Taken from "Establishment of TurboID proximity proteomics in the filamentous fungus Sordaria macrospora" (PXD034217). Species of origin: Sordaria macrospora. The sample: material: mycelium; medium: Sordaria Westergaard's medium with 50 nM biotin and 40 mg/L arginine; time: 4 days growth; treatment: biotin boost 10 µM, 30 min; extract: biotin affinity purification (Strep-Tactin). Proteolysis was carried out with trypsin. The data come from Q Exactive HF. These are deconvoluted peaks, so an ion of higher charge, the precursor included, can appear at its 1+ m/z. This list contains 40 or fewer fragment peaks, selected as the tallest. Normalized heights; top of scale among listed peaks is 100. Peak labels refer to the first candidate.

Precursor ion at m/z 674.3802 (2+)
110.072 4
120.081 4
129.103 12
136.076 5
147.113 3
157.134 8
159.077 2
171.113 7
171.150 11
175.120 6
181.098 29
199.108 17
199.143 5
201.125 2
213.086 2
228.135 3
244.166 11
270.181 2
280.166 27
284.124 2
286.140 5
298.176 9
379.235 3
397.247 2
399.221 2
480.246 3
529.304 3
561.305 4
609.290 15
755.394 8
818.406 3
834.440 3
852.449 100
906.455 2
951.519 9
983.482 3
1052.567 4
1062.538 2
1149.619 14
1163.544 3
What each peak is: y1 147.113, y2 244.166, y5 529.304, y7 755.394, y8 852.449, y9 951.519, y10 1052.567, y11 1149.619, b2 199.143, b4 397.247, y1-H2O 129.103, y8-H2O 834.440, b4-H2O 379.235, a2 171.150, internal PT-CO 171.113, internal PT-H2O 181.098, internal PT 199.108, internal TV 201.125, internal VPT-H2O 280.166, internal PEG 284.124, internal EGV 286.140, internal VPT 298.176, internal PPEGV 480.246, internal PPEGVE 609.290
First choice: VVPTVPPEGVEPK
Est. probability: 99%
Theoretical neutral mass: 1346.7446 Da; Mass error: +0.9 ppm; Bond coverage: 8 of 12; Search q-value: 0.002; Source protein: SGT1 protein (SMACR_03192, A0A8S9A196); Position in protein: 450-462; Residues the ladder does not order: P7-E8, G9-E11